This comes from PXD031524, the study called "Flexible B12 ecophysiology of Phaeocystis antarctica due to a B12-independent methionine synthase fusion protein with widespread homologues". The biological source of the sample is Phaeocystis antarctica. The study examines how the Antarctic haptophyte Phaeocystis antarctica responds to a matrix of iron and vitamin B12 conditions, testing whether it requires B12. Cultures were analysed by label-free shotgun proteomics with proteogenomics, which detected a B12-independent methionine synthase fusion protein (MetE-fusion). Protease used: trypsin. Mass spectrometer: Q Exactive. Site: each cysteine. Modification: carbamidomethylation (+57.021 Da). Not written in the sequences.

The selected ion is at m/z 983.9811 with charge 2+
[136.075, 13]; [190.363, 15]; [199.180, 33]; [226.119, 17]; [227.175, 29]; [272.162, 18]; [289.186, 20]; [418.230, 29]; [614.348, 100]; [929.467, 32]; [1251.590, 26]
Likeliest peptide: IIFNGDGYSAEWPVEAAK
Estimated probability: 0.90
Mods: none
Elemental formula: C91H131N21O28
Mass error: +0.2 ppm
From protein: Glutamine synthetase C-terminal domain-containing protein (PANT1444_LOCUS18541, A0A7S0HZD1)
Measured neutral mass: 1965.948 Da
Order not shown by the fragments: F3-A10, E11-W12, P13-V14, A16-K18
Explained peaks:
[136.075, 13] = imm Y; [190.363, 15] = ?; [199.180, 33] = a2; [226.119, 17] = ?; [227.175, 29] = b2; [272.162, 18] = y3-NH3; [289.186, 20] = y3; [418.230, 29] = y4; [614.348, 100] = y6; [929.467, 32] = y8; [1251.590, 26] = ?